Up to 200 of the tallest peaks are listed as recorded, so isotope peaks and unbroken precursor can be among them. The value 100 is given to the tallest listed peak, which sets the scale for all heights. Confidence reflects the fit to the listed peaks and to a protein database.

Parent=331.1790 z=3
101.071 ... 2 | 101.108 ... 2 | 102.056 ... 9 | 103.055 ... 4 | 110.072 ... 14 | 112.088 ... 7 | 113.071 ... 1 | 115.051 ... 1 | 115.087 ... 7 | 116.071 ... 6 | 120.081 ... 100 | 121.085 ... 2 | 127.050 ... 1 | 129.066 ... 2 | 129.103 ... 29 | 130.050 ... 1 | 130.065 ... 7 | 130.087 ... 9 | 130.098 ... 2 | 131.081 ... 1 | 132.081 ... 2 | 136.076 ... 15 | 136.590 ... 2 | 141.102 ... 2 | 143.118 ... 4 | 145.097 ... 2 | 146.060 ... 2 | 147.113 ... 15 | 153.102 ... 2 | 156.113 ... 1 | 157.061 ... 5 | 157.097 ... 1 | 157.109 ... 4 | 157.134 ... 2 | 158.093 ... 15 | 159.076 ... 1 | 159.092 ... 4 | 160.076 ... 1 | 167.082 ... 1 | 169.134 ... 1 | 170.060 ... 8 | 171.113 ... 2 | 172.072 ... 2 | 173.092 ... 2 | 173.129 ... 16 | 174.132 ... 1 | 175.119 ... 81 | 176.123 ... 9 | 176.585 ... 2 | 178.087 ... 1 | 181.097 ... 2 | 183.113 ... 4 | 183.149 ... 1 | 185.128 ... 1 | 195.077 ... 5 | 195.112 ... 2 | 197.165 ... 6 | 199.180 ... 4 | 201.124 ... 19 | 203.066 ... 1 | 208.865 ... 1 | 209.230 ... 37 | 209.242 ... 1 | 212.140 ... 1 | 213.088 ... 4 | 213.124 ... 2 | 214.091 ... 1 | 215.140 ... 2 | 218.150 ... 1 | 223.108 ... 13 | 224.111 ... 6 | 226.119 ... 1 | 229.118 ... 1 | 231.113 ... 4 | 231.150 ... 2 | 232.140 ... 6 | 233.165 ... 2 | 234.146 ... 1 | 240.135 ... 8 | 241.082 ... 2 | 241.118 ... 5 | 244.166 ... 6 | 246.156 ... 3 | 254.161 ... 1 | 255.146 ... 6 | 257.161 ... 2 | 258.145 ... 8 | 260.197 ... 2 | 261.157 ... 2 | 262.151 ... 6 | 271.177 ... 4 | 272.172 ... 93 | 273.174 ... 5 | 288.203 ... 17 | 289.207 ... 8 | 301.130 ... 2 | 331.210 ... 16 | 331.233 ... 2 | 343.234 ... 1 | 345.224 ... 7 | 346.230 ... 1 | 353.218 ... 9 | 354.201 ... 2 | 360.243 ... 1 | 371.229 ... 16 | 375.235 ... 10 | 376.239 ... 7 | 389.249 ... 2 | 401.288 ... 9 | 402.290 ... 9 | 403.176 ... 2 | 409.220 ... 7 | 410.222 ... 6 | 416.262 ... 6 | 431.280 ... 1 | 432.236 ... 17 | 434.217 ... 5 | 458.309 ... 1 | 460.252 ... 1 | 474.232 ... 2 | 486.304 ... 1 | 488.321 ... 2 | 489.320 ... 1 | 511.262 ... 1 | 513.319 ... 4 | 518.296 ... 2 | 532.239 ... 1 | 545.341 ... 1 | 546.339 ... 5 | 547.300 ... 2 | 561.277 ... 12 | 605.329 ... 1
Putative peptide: KEIFSDPR
Conf.: very strong, 98%
Other candidates: none in contention
PTMs: none
Mass error: +1.7 ppm
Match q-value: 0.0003
Observed mass: 990.515 Da
Residues the ladder does not order: K1-E2
Assignments: 101.108: a(1); 102.056: E immonium; 112.088: R-NH3 immonium; 120.081: F immonium; 121.085: F immonium M+1; 136.590: y(2)^2; 157.109: y(1)-H2O; 158.093: y(1)-NH3; 175.119: y(1); 176.123: y(1) M+1; 203.066: internal-SD; 213.088: internal-DP; 214.091: internal-DP M+1; 240.135: b(2)-H2O; 241.118: b(2)-NH3; 254.161: y(2)-H2O; 255.146: y(2)-NH3; 258.145: b(2); 272.172: y(2); 273.174: y(2) M+1; 343.234: a(3); 353.218: b(3)-H2O; 354.201: b(3)-NH3; 371.229: b(3); 474.232: y(4); 518.296: b(4); 605.329: b(5)

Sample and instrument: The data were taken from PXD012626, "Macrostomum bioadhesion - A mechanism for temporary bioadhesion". Species sampled: Macrostomum lignano. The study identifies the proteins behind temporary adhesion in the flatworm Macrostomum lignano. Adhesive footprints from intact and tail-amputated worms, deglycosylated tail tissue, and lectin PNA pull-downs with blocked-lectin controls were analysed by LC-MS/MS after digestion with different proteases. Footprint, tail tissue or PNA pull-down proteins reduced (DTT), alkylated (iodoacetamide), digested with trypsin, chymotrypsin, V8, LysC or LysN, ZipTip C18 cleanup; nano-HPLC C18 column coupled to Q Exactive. Sample details: strain: DV1; material: tail tissue; extract: deglycosylated. Digested with trypsin. Mass spectrometer Q Exactive, fragmentation HCD.